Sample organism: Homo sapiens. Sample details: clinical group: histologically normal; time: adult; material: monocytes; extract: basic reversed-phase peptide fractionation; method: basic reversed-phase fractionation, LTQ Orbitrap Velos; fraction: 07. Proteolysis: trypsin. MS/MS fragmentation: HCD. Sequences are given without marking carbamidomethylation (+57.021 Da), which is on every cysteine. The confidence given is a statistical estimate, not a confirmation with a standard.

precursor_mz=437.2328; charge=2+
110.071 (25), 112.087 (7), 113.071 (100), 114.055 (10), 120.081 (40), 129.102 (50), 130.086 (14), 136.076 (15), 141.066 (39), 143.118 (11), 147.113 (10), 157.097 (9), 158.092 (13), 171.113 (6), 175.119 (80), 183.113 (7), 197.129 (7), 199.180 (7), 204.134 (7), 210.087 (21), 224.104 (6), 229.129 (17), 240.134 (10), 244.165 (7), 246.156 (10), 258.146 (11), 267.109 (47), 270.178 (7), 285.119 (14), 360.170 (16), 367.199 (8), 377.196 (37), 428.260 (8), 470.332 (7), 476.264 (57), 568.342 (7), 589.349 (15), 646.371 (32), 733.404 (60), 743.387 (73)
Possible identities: {"(carb)-PSGLVMAR": "99%"}
Mods: carbamylation on the N-terminus
Chemical formula: C36H64N12O11S
Calculated mass: 872.4538 Da
Precursor mass error: -3.2 ppm
Matched intensity: 65%
Protein match: Dual specificity mitogen-activated protein kinase kinase 1 (MAP2K1, Q02750)
Observed mass: 872.451 Da
Ions assigned:
mz,ion
112.09,Imm-R-NH3
113.07,a1
141.07,b1
143.12,internal GL-CO
158.09,y1-NH3
171.11,internal GL
175.12,y1
210.09,b2-H2O
229.13,y2-NH3
240.13,internal SGL-H2O
246.16,y2
258.15,internal SGL
267.11,b3-H2O
285.12,b3
360.17,y3-NH3
377.20,y3
476.26,y4
589.35,y5
646.37,y6
733.40,y7